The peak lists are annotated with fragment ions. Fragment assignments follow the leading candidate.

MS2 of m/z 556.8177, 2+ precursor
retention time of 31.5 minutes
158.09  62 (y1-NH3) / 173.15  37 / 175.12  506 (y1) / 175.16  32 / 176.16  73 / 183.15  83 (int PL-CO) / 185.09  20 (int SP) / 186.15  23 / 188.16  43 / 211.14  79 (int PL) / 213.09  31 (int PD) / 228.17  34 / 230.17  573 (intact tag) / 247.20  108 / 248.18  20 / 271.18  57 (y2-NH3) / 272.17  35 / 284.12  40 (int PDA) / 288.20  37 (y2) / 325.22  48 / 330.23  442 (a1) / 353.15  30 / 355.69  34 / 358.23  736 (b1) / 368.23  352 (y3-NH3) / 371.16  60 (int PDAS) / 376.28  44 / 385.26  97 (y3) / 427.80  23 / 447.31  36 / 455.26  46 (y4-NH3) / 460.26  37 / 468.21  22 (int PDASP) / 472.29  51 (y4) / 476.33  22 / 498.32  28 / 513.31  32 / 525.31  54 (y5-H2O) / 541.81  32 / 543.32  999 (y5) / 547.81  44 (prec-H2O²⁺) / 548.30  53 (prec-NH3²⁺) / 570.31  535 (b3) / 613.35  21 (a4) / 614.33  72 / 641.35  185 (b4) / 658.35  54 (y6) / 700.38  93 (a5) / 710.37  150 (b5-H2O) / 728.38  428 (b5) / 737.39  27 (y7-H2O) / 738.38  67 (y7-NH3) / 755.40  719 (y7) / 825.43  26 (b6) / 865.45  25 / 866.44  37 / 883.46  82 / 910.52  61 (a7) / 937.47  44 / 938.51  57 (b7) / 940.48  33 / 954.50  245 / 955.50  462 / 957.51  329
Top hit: [TMT6plex]-QPDASPLR
ID confidence: firm
PTMs: a TMT 6/10/11-plex tag on the N-terminus; Precursor mass error: +1.8 ppm; Matched intensity: 77%; Bonds covered: 7 of 7; Stretches of unproven order: none

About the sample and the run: Material from Drosophila melanogaster was analysed. The sample: run type: fraction series; strain: w1118; material: thorax (skeletal muscle), male; mixed conditions: age 1 week and 8 weeks; fraction: 7. Peptides were produced with trypsin as the protease. Fragmentation: HCD; instrument: Orbitrap Fusion.